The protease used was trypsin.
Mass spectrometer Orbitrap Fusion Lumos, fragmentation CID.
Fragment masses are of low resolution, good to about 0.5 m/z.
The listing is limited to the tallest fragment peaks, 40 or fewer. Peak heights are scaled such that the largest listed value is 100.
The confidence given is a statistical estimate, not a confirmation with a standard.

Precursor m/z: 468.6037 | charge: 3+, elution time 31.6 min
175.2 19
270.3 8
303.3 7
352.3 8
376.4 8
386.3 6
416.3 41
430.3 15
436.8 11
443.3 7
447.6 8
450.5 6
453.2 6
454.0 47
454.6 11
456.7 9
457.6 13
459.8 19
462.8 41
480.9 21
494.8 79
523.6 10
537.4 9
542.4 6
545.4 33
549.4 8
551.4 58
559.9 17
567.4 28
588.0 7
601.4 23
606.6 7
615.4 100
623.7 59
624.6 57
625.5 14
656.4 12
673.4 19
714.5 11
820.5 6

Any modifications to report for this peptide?
Yes - a TMT 6/10/11-plex tag on the N-terminus.

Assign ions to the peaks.
175.2: y1 | 303.3: y2 | 416.3: y3 | 545.4: y4 | 673.4: y5 | 820.5: y6 | 386.3: b1 | 430.3: b5^2 | 494.8: b6^2 | 551.4: b7^2 | 615.4: b8^2 | 656.4: y5-17 | 567.4: b3-17 | 542.4: b7-18^2 | 606.6: b8-18^2 | 462.8: parent-18^3

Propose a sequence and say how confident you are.
[TMT6plex]-RPTFQELQR
Confidence in the match: 0.99

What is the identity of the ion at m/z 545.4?
m/z 545.4 represents y4, namely the last 4 residues (ELQR), charge 1+.

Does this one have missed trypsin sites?
No missed sites.